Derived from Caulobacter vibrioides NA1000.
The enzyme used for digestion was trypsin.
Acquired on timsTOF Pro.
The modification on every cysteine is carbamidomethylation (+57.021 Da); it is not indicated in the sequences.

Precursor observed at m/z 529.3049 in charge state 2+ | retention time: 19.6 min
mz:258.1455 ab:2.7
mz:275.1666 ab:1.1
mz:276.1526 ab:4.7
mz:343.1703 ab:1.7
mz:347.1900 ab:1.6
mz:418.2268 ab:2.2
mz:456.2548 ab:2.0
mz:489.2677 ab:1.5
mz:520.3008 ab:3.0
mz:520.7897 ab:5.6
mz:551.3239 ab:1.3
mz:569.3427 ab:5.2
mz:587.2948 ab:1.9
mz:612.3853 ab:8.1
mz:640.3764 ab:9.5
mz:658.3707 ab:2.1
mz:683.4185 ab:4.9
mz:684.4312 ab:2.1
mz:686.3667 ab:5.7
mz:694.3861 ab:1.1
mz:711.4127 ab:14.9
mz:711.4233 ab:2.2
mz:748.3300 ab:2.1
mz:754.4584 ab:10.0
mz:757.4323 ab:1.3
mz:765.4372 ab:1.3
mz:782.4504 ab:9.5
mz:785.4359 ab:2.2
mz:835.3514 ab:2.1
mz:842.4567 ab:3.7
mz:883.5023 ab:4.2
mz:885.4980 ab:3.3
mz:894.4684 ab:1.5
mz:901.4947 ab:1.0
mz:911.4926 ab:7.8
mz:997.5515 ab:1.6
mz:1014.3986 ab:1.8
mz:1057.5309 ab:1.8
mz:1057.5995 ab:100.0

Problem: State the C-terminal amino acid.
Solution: Lysine, K.

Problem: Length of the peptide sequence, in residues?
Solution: Number of residues: 10.

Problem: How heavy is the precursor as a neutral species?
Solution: (m/z − 1.00728) × 2 = 1056.595 Da.

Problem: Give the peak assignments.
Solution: 258.1455 = y2-H2O, 276.1526 = y2, 343.1703 = b3, 347.1900 = y3, 418.2268 = y4, 456.2548 = b4, 489.2677 = y5, 520.3008 = parent-H2O++, 520.7897 = parent-NH3++, 551.3239 = b5-H2O, 569.3427 = b5, 612.3853 = a6, 640.3764 = b6, 683.4185 = a7, 694.3861 = b7-NH3, 711.4127 = b7, 754.4584 = a8, 782.4504 = b8, 883.5023 = a9, 894.4684 = b9-NH3, 901.4947 = y9, 911.4926 = b9, 1057.5995 = parent

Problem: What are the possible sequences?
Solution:
#1 RGEILAAAEK | almost certain, 99%
Looks chimeric with: LREGMVVGAK (2+, m/z 530.30): 587.2948 = b5, 686.3667 = b6, 785.4359 = b7, 842.4567 = b8